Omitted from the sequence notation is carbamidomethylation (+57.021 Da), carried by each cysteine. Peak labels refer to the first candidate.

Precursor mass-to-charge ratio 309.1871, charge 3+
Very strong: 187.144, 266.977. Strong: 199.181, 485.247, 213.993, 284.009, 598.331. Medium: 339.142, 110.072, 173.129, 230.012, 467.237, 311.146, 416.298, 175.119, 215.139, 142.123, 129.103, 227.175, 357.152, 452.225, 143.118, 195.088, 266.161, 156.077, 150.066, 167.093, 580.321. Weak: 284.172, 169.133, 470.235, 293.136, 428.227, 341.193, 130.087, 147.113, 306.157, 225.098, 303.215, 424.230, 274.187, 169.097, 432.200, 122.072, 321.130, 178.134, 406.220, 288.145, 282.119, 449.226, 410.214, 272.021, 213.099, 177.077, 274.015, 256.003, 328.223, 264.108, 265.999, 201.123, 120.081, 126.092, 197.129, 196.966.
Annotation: 187.144 (a2); 485.247 (y5); 598.331 (y6); 339.142 (internal GSGH); 110.072 (Imm-H); 467.237 (y5-H2O); 215.139 (b2); 129.103 (y1-H2O); 266.161 (y2-H2O); 580.321 (y6-H2O); 284.172 (y2); 428.227 (y4); 341.193 (y3); 130.087 (y1-NH3); 147.113 (y1); 282.119 (internal SGH); 410.214 (y4-H2O); 328.223 (b3); 264.108 (internal SGH-H2O); 197.129 (b2-H2O)
Assignment: TIILGSGHK
Probability: 99%
Molecular formula: C41H72N12O12
Calculated monoisotopic mass: 924.5393 Da
Mass error: +0.2 ppm
Share of listed intensity explained: 44%
From protein: Centrosomal protein of 78 kDa (CEP78, Q5JTW2)
Measured neutral mass: 924.539 Da
Order not fixed by the main ion series: T1-I2

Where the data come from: The analysed material came from Homo sapiens. The proteins were cleaved with trypsin. Fragment ions were generated by HCD.